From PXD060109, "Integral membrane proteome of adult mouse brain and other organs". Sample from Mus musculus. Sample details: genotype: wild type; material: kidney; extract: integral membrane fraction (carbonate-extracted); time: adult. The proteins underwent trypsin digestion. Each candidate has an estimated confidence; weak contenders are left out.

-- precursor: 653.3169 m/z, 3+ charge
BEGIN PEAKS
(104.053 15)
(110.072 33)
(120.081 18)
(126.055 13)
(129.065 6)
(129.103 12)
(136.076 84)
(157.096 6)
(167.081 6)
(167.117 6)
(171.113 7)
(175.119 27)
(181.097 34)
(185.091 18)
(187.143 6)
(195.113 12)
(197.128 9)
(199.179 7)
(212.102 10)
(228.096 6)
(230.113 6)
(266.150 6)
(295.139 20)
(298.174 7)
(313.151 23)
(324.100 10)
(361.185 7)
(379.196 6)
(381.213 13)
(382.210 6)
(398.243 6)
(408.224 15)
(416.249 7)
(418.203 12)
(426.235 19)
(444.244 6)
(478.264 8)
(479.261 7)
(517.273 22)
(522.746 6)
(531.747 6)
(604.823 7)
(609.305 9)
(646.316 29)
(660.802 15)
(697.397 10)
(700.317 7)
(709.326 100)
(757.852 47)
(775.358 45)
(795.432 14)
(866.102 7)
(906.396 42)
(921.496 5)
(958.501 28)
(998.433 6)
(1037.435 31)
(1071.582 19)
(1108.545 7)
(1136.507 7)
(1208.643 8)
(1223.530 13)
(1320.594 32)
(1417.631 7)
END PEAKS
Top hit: GATTLPPPSVMMEEVNER
Confidence in the match: 0.99
Elemental formula: C82H136N22O29S2
Monoisotopic mass: 1956.9285 Da
Precursor mass error: +0.2 ppm
Bonds covered: 14 of 17
Protein: Flavin-containing monooxygenase 1 (Fmo1, P50285)
Taxon: Mus musculus
Precursor neutral mass: 1956.929 Da
Residues the ladder does not order: G1-A2, T4-L5, N16-E17
Annotated peaks: 104.05: immonium M, 129.07: b2, 157.10: internal PS-28, 167.08: internal PS-18, 167.12: internal PP-28, 175.12: y1, 185.09: internal PS, 195.11: internal PP, 212.10: b3-18, 230.11: b3, 313.15: b4-18, 379.20: internal PPPS, 381.21: internal PPSV, 416.25: a5, 418.20: y3, 426.24: b5-18, 444.24: b5, 478.26: internal PPPSV, 517.27: y4, 609.31: internal PPPSVM, 646.32: y5, 660.80: y11(2+), 700.32: y12-18(2+), 709.33: y12(2+), 757.85: y13(2+), 775.36: y6, 906.40: y7, 921.50: b10, 1037.44: y8, 1136.51: y9, 1223.53: y10, 1320.59: y11, 1417.63: y12
Looks chimeric with: YC[+57.0215]GSTPPQGVHSSANSLYFHLYSEYIKR (5+), giving 324.10: b2, 795.43: y6, 958.50: y7, 1071.58: y8, 1208.64: y9